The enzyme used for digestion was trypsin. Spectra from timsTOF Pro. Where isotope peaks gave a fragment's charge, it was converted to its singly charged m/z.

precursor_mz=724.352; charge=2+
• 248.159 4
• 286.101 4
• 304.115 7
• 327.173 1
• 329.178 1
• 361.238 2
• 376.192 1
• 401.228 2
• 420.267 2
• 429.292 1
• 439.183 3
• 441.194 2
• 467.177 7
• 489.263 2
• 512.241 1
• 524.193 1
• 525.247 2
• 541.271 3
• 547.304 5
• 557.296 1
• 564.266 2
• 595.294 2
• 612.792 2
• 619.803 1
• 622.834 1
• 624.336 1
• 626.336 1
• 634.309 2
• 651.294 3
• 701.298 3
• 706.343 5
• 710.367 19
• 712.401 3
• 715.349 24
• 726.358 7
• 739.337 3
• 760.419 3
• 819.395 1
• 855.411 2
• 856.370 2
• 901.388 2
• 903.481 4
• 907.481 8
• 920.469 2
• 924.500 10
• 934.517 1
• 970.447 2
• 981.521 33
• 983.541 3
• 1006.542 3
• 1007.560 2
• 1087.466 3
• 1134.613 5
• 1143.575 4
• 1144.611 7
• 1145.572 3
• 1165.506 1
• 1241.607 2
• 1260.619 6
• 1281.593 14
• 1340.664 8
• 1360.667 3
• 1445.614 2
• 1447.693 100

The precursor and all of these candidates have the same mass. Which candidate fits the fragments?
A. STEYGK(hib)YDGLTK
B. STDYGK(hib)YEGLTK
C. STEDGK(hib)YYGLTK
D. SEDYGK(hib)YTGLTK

The peptide is STDYGK(hib)YEGLTK (B).

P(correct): 90%
Assignments:
  248.159 y2
  361.238 y3
  547.304 y5
  710.367 y6
  924.500 y7
  981.521 y8
  1144.611 y9
  1360.667 y11
  304.115 b3
  467.177 b4
  524.193 b5
  901.388 b7
  1087.466 b9
  651.294 b11++
  907.481 y7-NH3
  1241.607 y10-H2O
  286.101 b3-H2O
  439.183 a4
  715.349 parent-H2O++
  1447.693 parent
  564.266 internal GK(hib)YE